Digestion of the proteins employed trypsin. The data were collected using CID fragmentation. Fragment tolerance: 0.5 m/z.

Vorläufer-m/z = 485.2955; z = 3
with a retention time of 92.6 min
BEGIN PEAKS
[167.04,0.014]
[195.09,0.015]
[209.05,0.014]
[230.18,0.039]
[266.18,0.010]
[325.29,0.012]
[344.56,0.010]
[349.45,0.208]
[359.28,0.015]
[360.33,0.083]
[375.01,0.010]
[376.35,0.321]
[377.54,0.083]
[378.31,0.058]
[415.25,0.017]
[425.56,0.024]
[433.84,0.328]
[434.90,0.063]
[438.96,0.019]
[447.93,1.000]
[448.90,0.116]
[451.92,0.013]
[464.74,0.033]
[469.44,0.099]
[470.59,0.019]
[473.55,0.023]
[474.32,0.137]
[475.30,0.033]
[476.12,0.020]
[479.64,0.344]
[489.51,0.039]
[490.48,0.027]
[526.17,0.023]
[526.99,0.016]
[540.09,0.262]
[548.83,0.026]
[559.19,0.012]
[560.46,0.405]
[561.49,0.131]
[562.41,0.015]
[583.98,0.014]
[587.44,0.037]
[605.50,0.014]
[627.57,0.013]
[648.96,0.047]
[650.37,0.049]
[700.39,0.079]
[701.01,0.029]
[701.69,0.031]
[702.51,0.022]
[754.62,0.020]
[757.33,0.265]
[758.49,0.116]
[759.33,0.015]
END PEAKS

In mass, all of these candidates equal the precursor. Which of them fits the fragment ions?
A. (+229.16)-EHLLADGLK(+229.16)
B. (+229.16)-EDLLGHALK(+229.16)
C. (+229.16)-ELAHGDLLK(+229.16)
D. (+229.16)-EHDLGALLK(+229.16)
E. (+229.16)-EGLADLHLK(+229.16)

B
Number of matched b and y ions: 6 for A, 15 for B, 5 for C, 6 for D and 5 for E.

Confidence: 99%
Peak annotations:
349.45 → y4++
376.35 → y1
377.54 → y1 isotope
433.84 → y6++
447.93 → b6++
474.32 → b2
475.30 → b2 isotope
479.64 → parent-H2O+++
489.51 → y2
540.09 → b8++
560.46 → y3
561.49 → y3 isotope
587.44 → b3
700.39 → b4